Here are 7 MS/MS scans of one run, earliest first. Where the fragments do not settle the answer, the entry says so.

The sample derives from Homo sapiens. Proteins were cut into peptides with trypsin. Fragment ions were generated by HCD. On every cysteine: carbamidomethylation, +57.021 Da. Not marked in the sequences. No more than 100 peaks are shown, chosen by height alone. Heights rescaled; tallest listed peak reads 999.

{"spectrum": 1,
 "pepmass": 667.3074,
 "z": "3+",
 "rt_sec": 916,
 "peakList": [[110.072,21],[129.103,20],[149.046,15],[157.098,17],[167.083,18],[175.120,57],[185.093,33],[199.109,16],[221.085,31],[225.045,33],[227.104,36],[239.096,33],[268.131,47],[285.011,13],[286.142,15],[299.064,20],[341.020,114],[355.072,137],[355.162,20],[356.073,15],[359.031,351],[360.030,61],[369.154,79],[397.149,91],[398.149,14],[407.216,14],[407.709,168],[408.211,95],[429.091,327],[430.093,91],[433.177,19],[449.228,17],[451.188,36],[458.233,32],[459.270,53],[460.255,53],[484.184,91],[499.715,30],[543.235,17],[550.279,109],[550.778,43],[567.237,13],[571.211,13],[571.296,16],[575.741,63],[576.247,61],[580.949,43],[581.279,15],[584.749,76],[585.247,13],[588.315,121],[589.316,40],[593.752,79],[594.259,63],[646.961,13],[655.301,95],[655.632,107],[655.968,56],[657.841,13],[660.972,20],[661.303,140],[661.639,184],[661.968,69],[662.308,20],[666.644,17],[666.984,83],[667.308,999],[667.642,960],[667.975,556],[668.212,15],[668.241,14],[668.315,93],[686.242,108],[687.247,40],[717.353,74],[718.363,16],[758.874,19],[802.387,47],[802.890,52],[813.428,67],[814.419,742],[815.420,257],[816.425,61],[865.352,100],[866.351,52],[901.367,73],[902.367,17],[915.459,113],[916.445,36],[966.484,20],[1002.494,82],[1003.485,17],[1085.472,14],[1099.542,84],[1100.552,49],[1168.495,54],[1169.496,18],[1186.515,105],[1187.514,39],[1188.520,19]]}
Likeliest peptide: GSDHSSDKSPSTPEQGVQ[+0.9840]R
Reliability: low, 55%
Other candidates: GSDHSSDKSPSTPEQ[+0.9840]GVQR, low, 40%
From protein: Protein Aster-B (GRAMD1B, Q3KR37)
Explained peaks, assuming the first:
imm(H): 110.072
int(GV-CO): 129.103
int(GV): 157.098
int(SP-H2O): 167.083
y1: 175.120
int(SP): 185.093
int(TP): 199.109
int(PE): 227.104
y5-NH3++: 286.142
int(PEQ): 355.162
a4: 369.154
b4: 397.149
b4 M+1: 398.149
y7++: 407.709
y7++ M+1: 408.211
y8-H2O++: 449.228
b9++: 451.188
y8++: 458.233
y4: 460.255
b5: 484.184
b10++: 499.715
b11++: 543.235
y10++: 550.279
y10++ M+1: 550.778
b6: 571.211
y5-NH3: 571.296
y16+++: 580.949
y16+++ M+1: 581.279
b12-H2O++: 584.749
b12-H2O++ M+1: 585.247
y5: 588.315
y5 M+1: 589.316
b12++: 593.752
y12++: 657.841
prec-H2O+++: 661.303
prec-H2O+++ M+1: 661.639
prec-H2O+++ M+2: 661.968
prec-H2O+++ M+3: 662.308
prec+++: 667.308
prec+++ M+1: 667.642
prec+++ M+2: 667.975
prec+++ M+3: 668.315
b7: 686.242
b7 M+1: 687.247
y6: 717.353
y14++: 758.874
y15++: 802.387
y15++ M+1: 802.890
y7: 814.419
y7 M+1: 815.420
y7 M+2: 816.425
b9: 901.367
b9 M+1: 902.367
y8: 915.459
y9: 1002.494
b11: 1085.472
y10: 1099.542
y10 M+1: 1100.552
b12-H2O: 1168.495
b12-H2O M+1: 1169.496
b12: 1186.515
b12 M+1: 1187.514
b12 M+2: 1188.520

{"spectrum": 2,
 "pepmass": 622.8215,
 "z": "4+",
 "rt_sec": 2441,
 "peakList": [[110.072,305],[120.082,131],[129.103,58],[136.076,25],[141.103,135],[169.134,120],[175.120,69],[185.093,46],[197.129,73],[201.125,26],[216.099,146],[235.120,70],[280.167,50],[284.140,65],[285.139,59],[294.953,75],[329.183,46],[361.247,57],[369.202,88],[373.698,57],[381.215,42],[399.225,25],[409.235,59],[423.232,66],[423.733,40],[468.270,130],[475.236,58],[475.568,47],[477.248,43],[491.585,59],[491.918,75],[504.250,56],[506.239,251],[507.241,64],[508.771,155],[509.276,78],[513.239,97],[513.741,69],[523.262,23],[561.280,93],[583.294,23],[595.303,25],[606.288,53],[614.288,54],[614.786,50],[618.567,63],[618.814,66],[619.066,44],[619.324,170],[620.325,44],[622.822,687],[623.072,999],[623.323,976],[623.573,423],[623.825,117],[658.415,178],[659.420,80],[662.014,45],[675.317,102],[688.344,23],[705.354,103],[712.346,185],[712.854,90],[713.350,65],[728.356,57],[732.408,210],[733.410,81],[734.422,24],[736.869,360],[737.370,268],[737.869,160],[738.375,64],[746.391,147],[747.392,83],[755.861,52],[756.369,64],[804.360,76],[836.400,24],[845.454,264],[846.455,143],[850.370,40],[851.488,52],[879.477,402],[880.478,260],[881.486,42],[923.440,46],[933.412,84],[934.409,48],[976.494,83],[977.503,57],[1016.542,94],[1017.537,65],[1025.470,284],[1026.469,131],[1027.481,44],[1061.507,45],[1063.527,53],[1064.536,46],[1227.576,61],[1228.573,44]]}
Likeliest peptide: RFSDIIFHPWKKEENGNQSR
Reliability: very high, 99%
Other candidates: n/a
Formula: C111H166N34O32
Precursor mass error: +6.5 ppm
Matched intensity: 64%
Backbone bonds with an ion: 14 of 19
From protein: Protein Aster-B (GRAMD1B, Q3KR37)
Explained peaks:
imm(H): 110.072
imm(F): 120.082
y1: 175.120
int(QS): 216.099
int(HP): 235.120
int(PW): 284.140
int(FH): 285.139
y12+++: 491.585
y12+++ M+1: 491.918
y4: 504.250
b4: 506.239
b4 M+1: 507.241
b8++: 508.771
b8++ M+1: 509.276
y5: 561.280
y10++: 595.303
prec-NH3++++: 618.567
prec-NH3++++ M+1: 618.814
prec-NH3++++ M+2: 619.066
b5: 619.324
b5 M+1: 620.325
prec++++: 622.822
prec++++ M+1: 623.072
prec++++ M+2: 623.323
prec++++ M+3: 623.573
y6: 675.317
y11++: 688.344
y12-NH3++: 728.356
b6: 732.408
b6 M+1: 733.410
y12++: 736.869
y12++ M+1: 737.370
y12++ M+2: 737.869
y12++ M+3: 738.375
y7: 804.360
a7: 851.488
b7: 879.477
b7 M+1: 880.478
b7 M+2: 881.486
y8: 933.412
y8 M+1: 934.409
b8: 1016.542
b8 M+1: 1017.537
y9: 1061.507

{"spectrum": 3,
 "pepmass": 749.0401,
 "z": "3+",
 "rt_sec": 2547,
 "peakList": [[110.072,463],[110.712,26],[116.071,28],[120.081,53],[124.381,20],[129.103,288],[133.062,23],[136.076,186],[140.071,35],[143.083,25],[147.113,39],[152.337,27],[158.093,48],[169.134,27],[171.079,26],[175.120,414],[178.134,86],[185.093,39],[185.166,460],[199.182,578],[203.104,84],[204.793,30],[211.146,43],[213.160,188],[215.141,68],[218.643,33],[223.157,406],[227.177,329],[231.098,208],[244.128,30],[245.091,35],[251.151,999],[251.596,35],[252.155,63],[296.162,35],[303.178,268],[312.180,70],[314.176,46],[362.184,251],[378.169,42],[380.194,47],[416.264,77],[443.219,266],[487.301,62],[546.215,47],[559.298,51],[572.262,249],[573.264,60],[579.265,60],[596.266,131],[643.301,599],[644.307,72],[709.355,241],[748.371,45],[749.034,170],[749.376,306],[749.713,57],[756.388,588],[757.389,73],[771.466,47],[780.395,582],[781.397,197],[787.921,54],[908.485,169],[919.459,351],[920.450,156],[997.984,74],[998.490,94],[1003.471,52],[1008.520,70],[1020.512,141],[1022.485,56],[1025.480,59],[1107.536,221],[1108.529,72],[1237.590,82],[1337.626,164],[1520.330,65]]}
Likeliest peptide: HLESELAKTESTYLAEMHR
Reliability: very high, 99%
Other candidates: n/a
Formula: C96H153N27O33S
Precursor mass error: +6.2 ppm
Matched intensity: 64%
Backbone bonds with an ion: 15 of 18
From protein: Protein Aster-B (GRAMD1B, Q3KR37)
Explained peaks:
imm(H): 110.072
imm(Y): 136.076
y1-NH3: 158.093
y1: 175.120
int(TE-CO): 203.104
a2: 223.157
int(TE): 231.098
b2: 251.151
b2 M+1: 252.155
y2: 312.180
b3-H2O: 362.184
b3: 380.194
y3: 443.219
y4: 572.262
y4 M+1: 573.264
b5: 596.266
y5: 643.301
y5 M+1: 644.307
b6: 709.355
prec+++: 749.034
y6: 756.388
y6 M+1: 757.389
b7: 780.395
b7 M+1: 781.397
b8: 908.485
y7: 919.459
y17++: 997.984
y17++ M+1: 998.490
y8-NH3: 1003.471
y8: 1020.512
y9: 1107.536
y11: 1337.626

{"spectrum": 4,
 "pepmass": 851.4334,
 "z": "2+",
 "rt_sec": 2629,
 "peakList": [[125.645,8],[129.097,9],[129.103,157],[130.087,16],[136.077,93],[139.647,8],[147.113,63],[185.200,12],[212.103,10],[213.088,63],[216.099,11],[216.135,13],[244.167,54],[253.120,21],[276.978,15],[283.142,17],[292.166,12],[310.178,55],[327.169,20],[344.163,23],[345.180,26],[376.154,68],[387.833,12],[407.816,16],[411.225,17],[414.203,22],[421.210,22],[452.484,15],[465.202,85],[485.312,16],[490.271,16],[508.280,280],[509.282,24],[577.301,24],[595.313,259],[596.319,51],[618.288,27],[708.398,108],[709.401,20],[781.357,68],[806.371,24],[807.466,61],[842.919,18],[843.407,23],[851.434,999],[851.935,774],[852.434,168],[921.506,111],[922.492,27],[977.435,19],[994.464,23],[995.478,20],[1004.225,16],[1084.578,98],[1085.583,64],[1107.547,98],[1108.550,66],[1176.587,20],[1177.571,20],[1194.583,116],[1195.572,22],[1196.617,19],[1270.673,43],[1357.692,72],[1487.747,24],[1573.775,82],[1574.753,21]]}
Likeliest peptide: KSQ[+0.9840]SWYNVLSPTYK
Reliability: very high, 99%
Other candidates: n/a
Formula: C79H116N18O24
Precursor mass error: +6.6 ppm
Matched intensity: 86%
Backbone bonds with an ion: 13 of 13
From protein: Protein Aster-B (GRAMD1B, Q3KR37)
Explained peaks:
y1-H2O: 129.103
y1-NH3: 130.087
imm(Y): 136.077
y1: 147.113
b2: 216.135
y2-H2O: 292.166
y2: 310.178
b3-H2O: 327.169
b3: 345.180
y3: 411.225
b4-H2O: 414.203
y4-H2O: 490.271
y4: 508.280
y4 M+1: 509.282
y5-H2O: 577.301
y5: 595.313
y5 M+1: 596.319
b5: 618.288
y6: 708.398
y6 M+1: 709.401
b6: 781.357
y7: 807.466
prec-NH3++: 842.919
prec++: 851.434
prec++ M+1: 851.935
prec++ M+2: 852.434
y8: 921.506
b8-NH3: 977.435
b8: 994.464
y9: 1084.578
y9 M+1: 1085.583
b9: 1107.547
b9 M+1: 1108.550
b10-H2O: 1176.587
b10-NH3: 1177.571
b10: 1194.583
y10: 1270.673
y11: 1357.692
y13: 1573.775

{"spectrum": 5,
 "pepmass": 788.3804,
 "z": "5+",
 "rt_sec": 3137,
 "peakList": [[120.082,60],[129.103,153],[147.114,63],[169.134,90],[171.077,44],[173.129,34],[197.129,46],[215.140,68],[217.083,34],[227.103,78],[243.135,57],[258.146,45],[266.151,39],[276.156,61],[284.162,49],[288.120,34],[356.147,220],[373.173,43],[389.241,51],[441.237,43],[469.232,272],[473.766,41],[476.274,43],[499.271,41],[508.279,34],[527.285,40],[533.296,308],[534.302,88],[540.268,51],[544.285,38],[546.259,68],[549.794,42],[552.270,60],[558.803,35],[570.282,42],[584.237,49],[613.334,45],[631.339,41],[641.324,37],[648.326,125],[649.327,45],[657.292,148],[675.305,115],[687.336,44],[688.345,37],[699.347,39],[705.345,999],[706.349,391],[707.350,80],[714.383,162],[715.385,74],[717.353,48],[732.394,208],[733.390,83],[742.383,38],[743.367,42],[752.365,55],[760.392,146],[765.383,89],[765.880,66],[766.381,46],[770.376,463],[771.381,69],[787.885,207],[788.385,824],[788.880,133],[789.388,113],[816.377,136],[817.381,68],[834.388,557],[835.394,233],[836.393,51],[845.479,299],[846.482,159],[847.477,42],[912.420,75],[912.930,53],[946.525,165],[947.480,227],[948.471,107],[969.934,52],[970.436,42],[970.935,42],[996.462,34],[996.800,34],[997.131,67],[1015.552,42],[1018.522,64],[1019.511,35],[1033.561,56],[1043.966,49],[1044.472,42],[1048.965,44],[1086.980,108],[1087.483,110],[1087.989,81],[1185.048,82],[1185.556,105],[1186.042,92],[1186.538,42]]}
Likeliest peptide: [+42.0106]-KSITNSTLTSTGSSEAPVSFDGLPLEEEALEGDGSLEK
Reliability: high, 85%
Other candidates: n/a
Formula: C167H269N41O68
Precursor mass error: -5.0 ppm
Matched intensity: 48%
Backbone bonds with an ion: 12 of 37
From protein: Protein Aster-B (GRAMD1B, Q3KR37)
Explained peaks:
imm(F): 120.082
y1-H2O: 129.103
y1: 147.114
b2: 258.146
int(PVS-H2O): 266.151
y2: 276.156
int(PVS): 284.162
int(SEA): 288.120
int(DGSL): 373.173
y3: 389.241
int(PLEE): 469.232
y4: 476.274
y5: 533.296
y5 M+1: 534.302
int(PVSFD): 546.259
y6: 648.326
y6 M+1: 649.327
y7-H2O: 687.336
y7-H2O M+1: 688.345
y7: 705.345
y7 M+1: 706.349
y7 M+2: 707.350
prec^5: 788.385
y8-H2O: 816.377
y8-H2O M+1: 817.381
y8: 834.388
y8 M+1: 835.394
y8 M+2: 836.393
y9: 947.480
y10: 1018.522
b20++: 1019.511

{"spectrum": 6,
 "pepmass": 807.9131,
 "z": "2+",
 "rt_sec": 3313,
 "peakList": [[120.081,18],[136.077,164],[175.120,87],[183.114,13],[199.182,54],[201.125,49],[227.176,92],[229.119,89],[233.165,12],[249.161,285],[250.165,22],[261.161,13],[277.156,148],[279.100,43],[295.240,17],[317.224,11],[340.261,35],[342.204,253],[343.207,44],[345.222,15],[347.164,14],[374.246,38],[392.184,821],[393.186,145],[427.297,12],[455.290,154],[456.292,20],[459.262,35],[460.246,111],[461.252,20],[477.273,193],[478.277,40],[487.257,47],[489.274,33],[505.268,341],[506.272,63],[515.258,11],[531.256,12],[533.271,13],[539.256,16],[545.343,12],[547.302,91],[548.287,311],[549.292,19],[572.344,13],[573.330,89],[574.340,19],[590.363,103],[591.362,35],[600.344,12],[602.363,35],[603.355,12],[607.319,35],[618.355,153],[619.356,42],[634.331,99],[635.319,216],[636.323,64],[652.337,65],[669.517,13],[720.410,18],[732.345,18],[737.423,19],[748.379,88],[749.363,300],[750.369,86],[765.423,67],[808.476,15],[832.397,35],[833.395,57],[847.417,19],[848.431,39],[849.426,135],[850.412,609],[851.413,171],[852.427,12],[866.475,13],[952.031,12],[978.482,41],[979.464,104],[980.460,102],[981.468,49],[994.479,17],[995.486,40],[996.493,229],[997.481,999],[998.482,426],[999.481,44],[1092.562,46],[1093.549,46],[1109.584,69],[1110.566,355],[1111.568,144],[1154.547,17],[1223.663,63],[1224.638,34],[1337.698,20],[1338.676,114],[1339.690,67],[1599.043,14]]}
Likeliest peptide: LYDLLFTNSPFQ[+0.9840]R
Reliability: very high, 98%
Other candidates: n/a
Formula: C76H111N17O22
Precursor mass error: +1.7 ppm
Matched intensity: 80%
Backbone bonds with an ion: 9 of 12
From protein: Protein Aster-B (GRAMD1B, Q3KR37)
Explained peaks:
imm(F): 120.081
imm(Y): 136.077
y1: 175.120
int(LL-CO): 199.182
int(DL-CO): 201.125
int(LL): 227.176
int(DL): 229.119
int(LF-CO): 233.165
a2: 249.161
a2 M+1: 250.165
int(LF): 261.161
b2: 277.156
int(YD): 279.100
int(DLL): 342.204
int(DLL) M+1: 343.207
int(LLF): 374.246
b3: 392.184
b3 M+1: 393.186
a4: 477.273
a4 M+1: 478.277
b4-H2O: 487.257
int(DLLF): 489.274
b4: 505.268
b4 M+1: 506.272
y4-NH3: 531.256
y4: 548.287
y4 M+1: 549.292
a5: 590.363
a5 M+1: 591.362
b5-H2O: 600.344
b5: 618.355
b5 M+1: 619.356
y5: 635.319
y5 M+1: 636.323
y6: 749.363
y6 M+1: 750.369
b6: 765.423
y7-H2O: 832.397
y7: 850.412
y7 M+1: 851.413
b7: 866.475
y8-H2O: 979.464
y8-H2O M+1: 980.460
y8-H2O M+2: 981.468
y8: 997.481
y8 M+1: 998.482
y8 M+2: 999.481
y9-H2O: 1092.562
y9-NH3: 1093.549
y9: 1110.566
y9 M+1: 1111.568
y11: 1338.676
y11 M+1: 1339.690

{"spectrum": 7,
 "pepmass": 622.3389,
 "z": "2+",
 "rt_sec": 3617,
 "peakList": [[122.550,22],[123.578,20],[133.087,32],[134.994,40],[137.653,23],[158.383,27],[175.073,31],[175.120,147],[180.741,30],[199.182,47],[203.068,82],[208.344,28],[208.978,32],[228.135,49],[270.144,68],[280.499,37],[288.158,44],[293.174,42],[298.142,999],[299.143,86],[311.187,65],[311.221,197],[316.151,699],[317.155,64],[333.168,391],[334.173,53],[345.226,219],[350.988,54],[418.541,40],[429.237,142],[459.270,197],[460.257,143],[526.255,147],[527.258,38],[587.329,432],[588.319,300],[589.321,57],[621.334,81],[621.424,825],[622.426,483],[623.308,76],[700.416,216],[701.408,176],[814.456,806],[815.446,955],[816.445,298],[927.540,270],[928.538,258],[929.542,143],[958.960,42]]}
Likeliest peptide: DSLIN[+0.9840]LQNGIR
Reliability: moderate, 65%
Other candidates: DSLINLQN[+0.9840]GIR, very low, 20%
From protein: Protein Aster-B (GRAMD1B, Q3KR37)
Explained peaks, assuming the first:
a2: 175.073
y1: 175.120
b2: 203.068
a3: 288.158
b3-H2O: 298.142
b3-H2O M+1: 299.143
b3: 316.151
b3 M+1: 317.155
y3: 345.226
b4: 429.237
y4: 459.270
b5-H2O: 526.255
b5-H2O M+1: 527.258
y5: 587.329
y6: 700.416
y7: 815.446
y7 M+1: 816.445